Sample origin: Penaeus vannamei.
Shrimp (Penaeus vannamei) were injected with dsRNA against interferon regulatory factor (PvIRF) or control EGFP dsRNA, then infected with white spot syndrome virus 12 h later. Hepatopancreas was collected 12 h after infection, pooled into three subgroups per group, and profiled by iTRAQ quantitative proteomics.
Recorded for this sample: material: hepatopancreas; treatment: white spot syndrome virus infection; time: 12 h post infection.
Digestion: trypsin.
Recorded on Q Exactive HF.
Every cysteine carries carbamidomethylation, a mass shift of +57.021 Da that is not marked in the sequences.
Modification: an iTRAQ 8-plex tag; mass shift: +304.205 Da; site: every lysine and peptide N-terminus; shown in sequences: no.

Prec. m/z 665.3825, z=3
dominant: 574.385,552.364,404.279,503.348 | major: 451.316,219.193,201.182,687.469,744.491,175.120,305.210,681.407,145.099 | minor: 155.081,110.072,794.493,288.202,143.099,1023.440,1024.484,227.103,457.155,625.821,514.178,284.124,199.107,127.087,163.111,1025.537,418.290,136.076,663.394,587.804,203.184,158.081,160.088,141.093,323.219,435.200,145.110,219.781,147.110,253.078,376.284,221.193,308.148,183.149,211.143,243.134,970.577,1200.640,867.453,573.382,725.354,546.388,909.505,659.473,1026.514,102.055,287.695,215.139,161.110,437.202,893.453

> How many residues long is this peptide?
Residues: 13.

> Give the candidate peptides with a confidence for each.
VVAIGPEN[Deamidated]DLETK
Confidence: highly likely

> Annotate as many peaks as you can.
102.055 = imm E, 127.087 = GP-CO internal, 155.081 = GP internal, 199.107 = PE-CO internal, 215.139 = LE-CO internal, 227.103 = PE internal, 243.134 = LE internal, 284.124 = GPE internal, 305.210 = whole tag, 376.284 = a1, 404.279 = b1, 451.316 = y1, 457.155 = PEN[Deamidated]D internal, 503.348 = b2, 546.388 = a3, 552.364 = y2, 574.385 = b3, 625.821 = y8^2, 659.473 = a4, 663.394 = y3-H2O, 681.407 = y3, 687.469 = b4, 744.491 = b5, 794.493 = y4, 970.577 = b7, 1200.640 = b9

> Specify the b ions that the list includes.
b1, b2, b3, b4, b5, b7 and b9.

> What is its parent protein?
Putative beta-tubulin (C7M84_019241, A0A423SFE4), residues 338 to 350; it is shared, with other genes numbering 1.